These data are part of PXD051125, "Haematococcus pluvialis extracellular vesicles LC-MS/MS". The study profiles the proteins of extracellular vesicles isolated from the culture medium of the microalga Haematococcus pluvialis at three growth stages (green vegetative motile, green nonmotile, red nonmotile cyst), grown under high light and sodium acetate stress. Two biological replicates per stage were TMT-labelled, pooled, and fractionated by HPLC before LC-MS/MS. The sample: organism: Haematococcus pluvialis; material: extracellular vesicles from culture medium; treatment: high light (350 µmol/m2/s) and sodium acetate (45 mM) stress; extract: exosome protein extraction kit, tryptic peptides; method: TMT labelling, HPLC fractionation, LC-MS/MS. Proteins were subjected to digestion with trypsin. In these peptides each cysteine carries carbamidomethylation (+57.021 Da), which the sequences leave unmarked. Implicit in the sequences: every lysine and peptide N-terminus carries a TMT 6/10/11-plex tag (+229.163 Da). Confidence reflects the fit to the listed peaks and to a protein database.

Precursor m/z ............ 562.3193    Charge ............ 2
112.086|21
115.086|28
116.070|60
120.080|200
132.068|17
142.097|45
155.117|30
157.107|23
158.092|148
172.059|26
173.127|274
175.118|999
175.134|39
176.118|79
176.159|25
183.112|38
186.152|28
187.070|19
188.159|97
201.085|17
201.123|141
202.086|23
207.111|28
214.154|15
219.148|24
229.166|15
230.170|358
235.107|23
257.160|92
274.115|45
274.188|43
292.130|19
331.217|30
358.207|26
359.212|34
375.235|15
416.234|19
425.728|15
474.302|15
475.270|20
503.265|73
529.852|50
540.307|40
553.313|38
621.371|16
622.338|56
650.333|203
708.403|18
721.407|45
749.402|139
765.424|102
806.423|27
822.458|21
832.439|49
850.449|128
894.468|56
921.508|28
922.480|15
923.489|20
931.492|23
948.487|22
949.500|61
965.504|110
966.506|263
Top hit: EGSFVTVR
Certainty: firm
Mods: only the fixed ones | Chemical formula: C47[13C]4H83N12[15N]O15 | Precursor mass error: +0.4 ppm | Bond coverage: 7 of 7 | Observed mass: 1122.624 Da | Stretches of unproven order: none
Peak identities: 175.118 y1; 230.170 whole tag; 173.127 VT-CO internal; 650.333 b4; 120.080 F immonium; 158.092 y1-NH3; 201.123 VT internal; 749.402 b5; 850.449 b6; 765.424 y7; 257.160 y2-NH3; 503.265 b3; 622.338 a4; 832.439 b6-H2O; 721.407 a5; 274.188 y2; 553.313 parent-H2O^2; 183.112 VT-H2O internal; 359.212 b1; 331.217 a1; 207.111 SF-CO internal; 358.207 y3-NH3; 157.107 y1-H2O; 235.107 SF internal; 112.086 R-NH3 immonium; 822.458 a6; 475.270 a3; 292.130 GSF internal; 416.234 b2; 708.403 y6; 621.371 y5; 375.235 y3; 474.302 y4